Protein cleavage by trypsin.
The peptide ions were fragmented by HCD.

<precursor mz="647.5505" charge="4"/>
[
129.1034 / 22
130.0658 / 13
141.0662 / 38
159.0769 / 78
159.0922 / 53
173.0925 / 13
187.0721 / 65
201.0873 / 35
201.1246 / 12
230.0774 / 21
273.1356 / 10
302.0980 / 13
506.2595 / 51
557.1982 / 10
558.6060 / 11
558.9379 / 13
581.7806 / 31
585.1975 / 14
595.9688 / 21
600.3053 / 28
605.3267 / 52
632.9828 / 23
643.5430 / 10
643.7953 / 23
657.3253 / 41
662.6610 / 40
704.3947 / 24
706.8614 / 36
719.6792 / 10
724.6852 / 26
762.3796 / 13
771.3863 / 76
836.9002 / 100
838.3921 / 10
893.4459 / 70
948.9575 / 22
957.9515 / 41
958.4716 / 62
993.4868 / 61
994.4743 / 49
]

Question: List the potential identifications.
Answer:
1) GEDNWAELMEVNHDDKVVTTER: 99%

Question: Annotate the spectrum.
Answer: 159.0769 [a2] | 159.0922 [immonium W] | 173.0925 [internal AE-CO] | 187.0721 [b2] | 201.0873 [internal AE] | 201.1246 [internal VT] | 230.0774 [internal DN] | 302.0980 [b3] | 506.2595 [y4] | 585.1975 [b5-NH3] | 595.9688 [y15^3+] | 600.3053 [y10^2+] | 605.3267 [y5] | 657.3253 [y11^2+] | 662.6610 [y17^3+] | 704.3947 [y6] | 706.8614 [y12^2+] | 724.6852 [y18^3+] | 762.3796 [y13-H2O^2+] | 771.3863 [y13^2+] | 836.9002 [y14^2+] | 893.4459 [y15^2+] | 948.9575 [y16-H2O^2+] | 993.4868 [y17^2+]

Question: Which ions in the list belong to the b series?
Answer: b2 and b3.

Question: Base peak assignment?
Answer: The signal at m/z 836.9002 is annotated y14^2+: the last 14 residues (MEVNHDDKVVTTER), charge 2+.

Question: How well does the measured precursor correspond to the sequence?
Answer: The calculated m/z equals 647.5487; accordingly, the error equals +2.8 ppm.